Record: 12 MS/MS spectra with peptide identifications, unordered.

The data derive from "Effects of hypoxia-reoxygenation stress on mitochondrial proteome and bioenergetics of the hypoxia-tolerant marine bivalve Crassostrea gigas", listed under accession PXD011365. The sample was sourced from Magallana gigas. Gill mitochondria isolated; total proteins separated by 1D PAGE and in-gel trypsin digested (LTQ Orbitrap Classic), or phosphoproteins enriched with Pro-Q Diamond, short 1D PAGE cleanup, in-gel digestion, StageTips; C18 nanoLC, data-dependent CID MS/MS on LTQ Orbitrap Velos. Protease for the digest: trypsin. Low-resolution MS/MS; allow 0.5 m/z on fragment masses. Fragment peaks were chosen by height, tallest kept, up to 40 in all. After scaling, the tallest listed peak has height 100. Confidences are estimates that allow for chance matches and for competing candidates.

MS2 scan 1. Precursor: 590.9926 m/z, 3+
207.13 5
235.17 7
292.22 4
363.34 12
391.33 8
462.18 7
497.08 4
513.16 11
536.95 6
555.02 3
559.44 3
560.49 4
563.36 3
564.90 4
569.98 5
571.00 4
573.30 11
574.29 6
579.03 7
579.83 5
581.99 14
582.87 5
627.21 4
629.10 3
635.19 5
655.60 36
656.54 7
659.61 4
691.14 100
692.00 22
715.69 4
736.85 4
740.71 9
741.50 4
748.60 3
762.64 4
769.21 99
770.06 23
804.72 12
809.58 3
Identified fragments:
ion	m/z
y9²⁺	497.08
y11²⁺ +M(+15.99)I	627.21
y12²⁺ +G	655.60
y13²⁺ +A	691.14
y14²⁺ +V	740.71
y15²⁺ +G	769.21
y15³⁺	513.16
y16²⁺ +A	804.72
b2 +YA	235.17
b3 +G	292.22
b4 +V	391.33
b5 +A	462.18
b11²⁺	560.49
b12²⁺ +H	629.10
a2	207.13
a4	363.34
Match: YAGVAGM(+15.99)INILHGLGLR, 99%
Precursor mass error: -2.9 ppm
Bond coverage: 9 of 16
Source protein: Saccharopine dehydrogenase (NAD(+), L-glutamate-forming) (A0A8W8LL21)
Protein positions: 199-215
Neutral mass: 1769.956 Da

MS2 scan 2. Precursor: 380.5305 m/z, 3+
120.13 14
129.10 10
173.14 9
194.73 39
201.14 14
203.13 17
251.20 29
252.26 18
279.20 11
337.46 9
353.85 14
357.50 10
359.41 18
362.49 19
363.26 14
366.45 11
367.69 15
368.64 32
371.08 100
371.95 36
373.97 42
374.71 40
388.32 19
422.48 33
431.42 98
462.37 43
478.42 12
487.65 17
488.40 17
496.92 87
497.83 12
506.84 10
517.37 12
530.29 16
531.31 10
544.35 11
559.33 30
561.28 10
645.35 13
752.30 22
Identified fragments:
ion	m/z
y3 +LKK	388.32
y3²⁺	194.73
y6²⁺ +KDD	373.97
y7²⁺ +D	431.42
y8²⁺ +M	496.92
b2 +FM	279.20
b6	752.30
y1-H2O	129.10
b6-H2O²⁺	367.69
a2	251.20
prec-H2O³⁺	374.71
F immonium	120.13
Match: FMDKDDLKK, 98%
Precursor mass error: +0.4 ppm
Bond coverage: 4 of 8
Source protein: Fermitin family-like protein 2 (CGI_10011808, K1QAR9)
Protein positions: 140-148
Neutral mass: 1138.570 Da

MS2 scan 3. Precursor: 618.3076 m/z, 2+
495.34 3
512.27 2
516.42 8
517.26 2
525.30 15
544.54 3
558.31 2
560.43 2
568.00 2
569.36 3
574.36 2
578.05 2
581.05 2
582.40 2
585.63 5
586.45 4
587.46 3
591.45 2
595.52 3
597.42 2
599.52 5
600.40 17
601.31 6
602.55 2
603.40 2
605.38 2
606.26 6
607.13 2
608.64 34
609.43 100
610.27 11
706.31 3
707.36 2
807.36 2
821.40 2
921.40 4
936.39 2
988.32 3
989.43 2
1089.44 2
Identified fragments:
ion	m/z
y6	706.31
y8 +NT	921.40
y9²⁺ +Q	525.30
b6-NH3	600.40
prec-H2O²⁺	609.43
Match: SVQNTSNMVQK, 99%
Precursor mass error: +2.5 ppm
Bond coverage: 3 of 10
Neutral mass: 1234.601 Da

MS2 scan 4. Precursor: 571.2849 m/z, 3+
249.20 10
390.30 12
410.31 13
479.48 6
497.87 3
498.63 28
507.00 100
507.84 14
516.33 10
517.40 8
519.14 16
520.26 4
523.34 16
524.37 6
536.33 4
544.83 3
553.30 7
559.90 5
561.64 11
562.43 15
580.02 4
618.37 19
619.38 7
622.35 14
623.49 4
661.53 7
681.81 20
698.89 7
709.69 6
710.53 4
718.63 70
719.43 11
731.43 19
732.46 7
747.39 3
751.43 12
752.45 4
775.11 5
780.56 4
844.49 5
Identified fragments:
ion	m/z
y4	516.33
y9²⁺	580.02
y10²⁺ +Y	661.53
y11²⁺ +N	718.63
y12²⁺ +I	775.11
b4-H2O	536.33
a2 or y6³⁺	249.20
Match: YINYHYLTKPEDR, 90%
Precursor mass error: -2.2 ppm
Bond coverage: 5 of 12
Source protein: Mitochondrial pyruvate carrier (A0A8W8JL13)
Protein positions: 44-56
Neutral mass: 1710.833 Da

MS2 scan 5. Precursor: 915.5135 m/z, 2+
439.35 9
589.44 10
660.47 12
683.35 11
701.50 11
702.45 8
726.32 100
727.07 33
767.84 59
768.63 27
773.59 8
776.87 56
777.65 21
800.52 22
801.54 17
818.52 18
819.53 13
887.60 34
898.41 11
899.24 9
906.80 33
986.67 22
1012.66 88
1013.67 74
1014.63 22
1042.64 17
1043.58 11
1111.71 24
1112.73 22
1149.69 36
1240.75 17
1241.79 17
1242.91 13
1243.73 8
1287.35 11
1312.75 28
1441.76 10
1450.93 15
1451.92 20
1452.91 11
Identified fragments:
ion	m/z
y6	701.50
y9 +PTL	1012.66
y10 +V	1111.71
y11 +E	1240.75
y13 +PI	1450.93
y13²⁺	726.32
y14²⁺ +T	776.87
b7	818.52
b7-H2O	800.52
prec-H2O²⁺	906.80
Match: MFTPIEVPTLIVWGVK, 90%
Precursor mass error: -2.0 ppm
Bond coverage: 6 of 15
Neutral mass: 1829.012 Da

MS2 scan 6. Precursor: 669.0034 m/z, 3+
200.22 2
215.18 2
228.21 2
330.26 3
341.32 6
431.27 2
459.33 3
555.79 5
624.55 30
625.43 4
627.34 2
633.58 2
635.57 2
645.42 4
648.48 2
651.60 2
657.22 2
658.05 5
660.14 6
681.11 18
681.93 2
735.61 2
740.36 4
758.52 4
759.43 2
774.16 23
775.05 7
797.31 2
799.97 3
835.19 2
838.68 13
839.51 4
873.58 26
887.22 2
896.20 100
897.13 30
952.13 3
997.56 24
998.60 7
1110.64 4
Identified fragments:
ion	m/z
y12²⁺	624.55
y13²⁺ +L	681.11
y14²⁺ +W	774.16
y15²⁺ +E	838.68
y16²⁺ +D	896.20
b2 +TL	215.18
b3 +D	330.26
b4 +E	459.33
b5 +W	645.42
b6 +L	758.52
b6-H2O	740.36
b6 M+1	759.43
Match: TLDEWLPASVDMKPSTSK, 90%
Precursor mass error: +0.5 ppm
Bond coverage: 5 of 17
Neutral mass: 2003.988 Da

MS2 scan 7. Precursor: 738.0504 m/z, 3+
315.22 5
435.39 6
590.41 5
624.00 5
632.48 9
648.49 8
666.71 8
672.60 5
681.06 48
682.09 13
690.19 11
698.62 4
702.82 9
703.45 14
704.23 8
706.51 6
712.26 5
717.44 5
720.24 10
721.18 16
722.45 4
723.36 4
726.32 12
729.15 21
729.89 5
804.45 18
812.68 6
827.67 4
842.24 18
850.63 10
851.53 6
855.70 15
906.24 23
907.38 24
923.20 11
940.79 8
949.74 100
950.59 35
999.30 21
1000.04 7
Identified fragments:
ion	m/z
y6	703.45
y7 +F	850.63
y15²⁺	855.70
y16²⁺ +T	906.24
y18²⁺ +VS	999.30
b4	315.22
b13²⁺	632.48
y8 or y17²⁺	949.74
y7 M+1	851.53
Match: SGAVSTSDLDSKDVFIVDTKK, 90%
Precursor mass error: +1.0 ppm
Bond coverage: 7 of 20
Neutral mass: 2211.129 Da

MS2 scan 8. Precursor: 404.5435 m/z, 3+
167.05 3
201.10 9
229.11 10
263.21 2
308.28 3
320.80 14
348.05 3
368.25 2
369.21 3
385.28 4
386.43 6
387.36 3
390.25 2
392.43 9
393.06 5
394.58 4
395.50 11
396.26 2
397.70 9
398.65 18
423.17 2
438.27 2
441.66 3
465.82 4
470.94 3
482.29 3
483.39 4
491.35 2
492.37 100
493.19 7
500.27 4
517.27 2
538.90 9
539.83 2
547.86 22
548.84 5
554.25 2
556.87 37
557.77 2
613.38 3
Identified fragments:
ion	m/z
y5²⁺	320.80
y6²⁺ +E	385.28
y8²⁺ +TL	492.37
y9²⁺ +E	556.87
b2 +VE	229.11
y9-H2O²⁺	547.86
a2	201.10
prec-H2O³⁺	398.65
Match: VETLEDKYSK, 99%
Precursor mass error: +0.4 ppm
Bond coverage: 4 of 9
Neutral mass: 1210.609 Da

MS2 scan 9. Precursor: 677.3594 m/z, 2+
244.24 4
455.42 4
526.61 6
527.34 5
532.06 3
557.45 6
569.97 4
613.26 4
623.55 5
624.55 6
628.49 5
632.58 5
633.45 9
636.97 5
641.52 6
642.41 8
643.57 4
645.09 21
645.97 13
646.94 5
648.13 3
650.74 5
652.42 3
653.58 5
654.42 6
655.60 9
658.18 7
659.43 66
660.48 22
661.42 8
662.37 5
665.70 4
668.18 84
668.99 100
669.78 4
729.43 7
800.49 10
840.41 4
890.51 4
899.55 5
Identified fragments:
ion	m/z
y2 +PK	244.24
y5 +ANK	557.45
y6 +A	628.49
y7 +T	729.43
y8 +A	800.49
y9 +V	899.55
b3 +QYY	455.42
prec-H2O²⁺	668.18
Match: QYYVATAANKPK, 99%
Precursor mass error: -3.4 ppm
Bond coverage: 6 of 11
Neutral mass: 1352.704 Da

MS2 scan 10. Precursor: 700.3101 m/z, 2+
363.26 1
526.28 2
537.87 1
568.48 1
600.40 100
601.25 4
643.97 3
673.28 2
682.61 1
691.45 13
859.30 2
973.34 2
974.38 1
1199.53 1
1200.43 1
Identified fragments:
ion	m/z
y3 +GMR	363.26
y4 +Y	526.28
y5 +M(+15.99)	673.28
y9²⁺	600.40
y10²⁺ +S	643.97
prec-H2O²⁺	691.45
Match: LSPENWM(+15.99)YGMR, 98%
Precursor mass error: -0.3 ppm
Bond coverage: 5 of 10
Neutral mass: 1398.606 Da

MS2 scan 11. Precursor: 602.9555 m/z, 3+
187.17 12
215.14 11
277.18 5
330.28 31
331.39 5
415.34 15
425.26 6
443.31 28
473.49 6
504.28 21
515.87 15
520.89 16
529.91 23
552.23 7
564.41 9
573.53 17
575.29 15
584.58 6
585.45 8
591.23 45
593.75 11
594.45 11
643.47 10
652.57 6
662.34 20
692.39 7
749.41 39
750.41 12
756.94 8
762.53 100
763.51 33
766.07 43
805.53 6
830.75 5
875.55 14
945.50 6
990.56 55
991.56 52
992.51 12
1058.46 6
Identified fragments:
ion	m/z
y4	504.28
y5 +A	575.29
y6 +S	662.34
y7 +S	749.41
y13²⁺	766.07
b2 +FE	277.18
b7	945.50
b8 +I	1058.46
b8²⁺	529.91
b9²⁺ +S	573.53
b11²⁺ +SA	652.57
b8-H2O²⁺	520.89
b9-H2O²⁺	564.41
b11-H2O²⁺	643.47
y7 M+1	750.41
Match: FEWHPFTISSAPEMK, 99%
Precursor mass error: -0.0 ppm
Bond coverage: 6 of 14
Neutral mass: 1805.845 Da

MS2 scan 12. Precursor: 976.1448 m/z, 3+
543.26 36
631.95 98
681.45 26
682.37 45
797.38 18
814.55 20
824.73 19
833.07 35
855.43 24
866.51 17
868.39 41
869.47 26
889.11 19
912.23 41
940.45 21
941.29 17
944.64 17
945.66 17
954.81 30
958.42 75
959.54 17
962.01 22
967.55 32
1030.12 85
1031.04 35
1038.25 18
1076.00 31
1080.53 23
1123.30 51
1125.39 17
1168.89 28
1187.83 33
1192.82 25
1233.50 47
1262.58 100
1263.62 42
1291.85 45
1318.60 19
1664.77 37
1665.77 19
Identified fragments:
ion	m/z
y5	543.26
y11	1262.58
y11²⁺	631.95
y12²⁺ +V	681.45
y18²⁺	1030.12
y20²⁺ +SV	1123.30
y21²⁺ +E	1187.83
b6	682.37
b8 +SV	868.39
b10 +DP	1080.53
b15	1664.77
b15²⁺	833.07
b21²⁺	1192.82
b8 M+1	869.47
y11 M+1	1263.62
b15 M+1	1665.77
Match: INDPIESVDPTQQQVPAEM(+15.99)FQPLTGR, 90%
Precursor mass error: -1.8 ppm
Bond coverage: 7 of 25
Neutral mass: 2925.413 Da